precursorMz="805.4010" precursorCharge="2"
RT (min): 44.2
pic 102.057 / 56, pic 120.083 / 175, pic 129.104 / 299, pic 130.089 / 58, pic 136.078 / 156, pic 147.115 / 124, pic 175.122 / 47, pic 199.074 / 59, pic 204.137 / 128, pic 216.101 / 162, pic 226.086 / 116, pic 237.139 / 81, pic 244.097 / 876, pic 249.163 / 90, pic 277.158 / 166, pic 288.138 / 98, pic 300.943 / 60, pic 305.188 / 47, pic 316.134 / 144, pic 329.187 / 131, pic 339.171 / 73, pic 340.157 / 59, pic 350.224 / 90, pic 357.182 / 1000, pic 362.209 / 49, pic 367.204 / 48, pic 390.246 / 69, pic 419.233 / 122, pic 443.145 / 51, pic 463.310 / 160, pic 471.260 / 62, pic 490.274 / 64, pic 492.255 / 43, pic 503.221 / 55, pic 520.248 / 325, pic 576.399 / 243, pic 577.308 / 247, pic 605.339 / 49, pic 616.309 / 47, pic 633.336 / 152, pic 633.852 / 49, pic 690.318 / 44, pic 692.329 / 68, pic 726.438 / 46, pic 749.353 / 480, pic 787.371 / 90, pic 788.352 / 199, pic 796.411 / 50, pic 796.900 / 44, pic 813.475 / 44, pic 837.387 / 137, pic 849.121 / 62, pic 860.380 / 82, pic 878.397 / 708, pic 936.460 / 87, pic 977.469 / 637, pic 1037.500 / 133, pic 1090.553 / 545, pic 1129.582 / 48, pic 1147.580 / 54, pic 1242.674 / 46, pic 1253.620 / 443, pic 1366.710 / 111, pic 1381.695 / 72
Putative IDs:
1. NELYLVEGDSAGGSAK (confidence 95%)
Elemental formula: C68H108N18O27; Calculated mass: 1608.7631 Da; Precursor mass error: +15.1 ppm; Cleavages seen: 13 of 15
Fragment assignments:
102.057  imm(E)
129.104  y1-H2O
130.089  y1-NH3
136.078  imm(Y)
147.115  y1
216.101  a2
226.086  b2-H2O
244.097  b2
249.163  int(LY-CO)
277.158  int(LY)
305.188  y3
329.187  a3
339.171  b3-H2O
340.157  b3-NH3
357.182  b3
362.209  y4
390.246  int(LYL)
419.233  y5
490.274  y6
492.255  a4
503.221  b4-NH3
520.248  b4
577.308  y7
605.339  a5
616.309  b5-NH3
633.336  b5
692.329  y8
749.353  y9
860.380  y10-H2O
878.397  y10
977.469  y11
1090.553  y12
1253.620  y13
1366.710  y14
Probably co-isolated: EDESLTVFNEGNEK [z=2] - y6 690.318, y7 837.387, y8 936.460, y9 1037.500

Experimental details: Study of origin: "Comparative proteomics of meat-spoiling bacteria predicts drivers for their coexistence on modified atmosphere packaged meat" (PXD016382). Conditions of this sample: material: bacterial cells; medium: meat simulation medium; time: exponential growth phase. The digesting enzyme was trypsin. Mass spectrometer: Q Exactive HF-X. Fragmentation method: HCD.